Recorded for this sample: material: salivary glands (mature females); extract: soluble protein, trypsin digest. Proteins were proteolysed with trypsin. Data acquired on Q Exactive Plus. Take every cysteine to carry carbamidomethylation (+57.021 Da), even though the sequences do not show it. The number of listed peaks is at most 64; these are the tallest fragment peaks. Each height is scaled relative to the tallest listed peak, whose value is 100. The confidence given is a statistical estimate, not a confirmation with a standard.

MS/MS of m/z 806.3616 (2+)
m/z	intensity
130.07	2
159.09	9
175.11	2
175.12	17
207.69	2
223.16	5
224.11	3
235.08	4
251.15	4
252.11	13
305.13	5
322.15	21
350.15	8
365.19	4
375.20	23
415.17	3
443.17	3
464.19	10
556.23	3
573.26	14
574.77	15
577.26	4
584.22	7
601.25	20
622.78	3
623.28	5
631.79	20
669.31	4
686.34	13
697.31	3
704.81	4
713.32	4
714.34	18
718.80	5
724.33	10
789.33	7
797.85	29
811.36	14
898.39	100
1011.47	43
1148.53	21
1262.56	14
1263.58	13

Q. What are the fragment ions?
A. 159.09 immonium W, 175.12 y1, 223.16 HI-CO internal, 224.11 NH-CO internal, 251.15 HI internal, 252.11 NH internal, 322.15 a2, 350.15 b2, 365.19 NHI internal, 375.20 y3, 415.17 YNH internal, 464.19 b3, 573.26 a4, 574.77 y10++, 577.26 y5, 584.22 b4-NH3, 601.25 b4, 622.78 y11-H2O++, 623.28 y11-NH3++, 631.79 y11++, 686.34 a5, 697.31 b5-NH3, 704.81 y12-NH3++, 713.32 y12++, 714.34 b5, 724.33 y6, 797.85 parent-NH3++, 811.36 y7, 898.39 y8, 1011.47 y9, 1148.53 y10, 1262.56 y11

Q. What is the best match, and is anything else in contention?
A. WYNHISSFSDAER (confidence 99%)

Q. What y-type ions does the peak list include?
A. y1, y3, y5, y6, y7, y8, y9, y10, y11 and y12.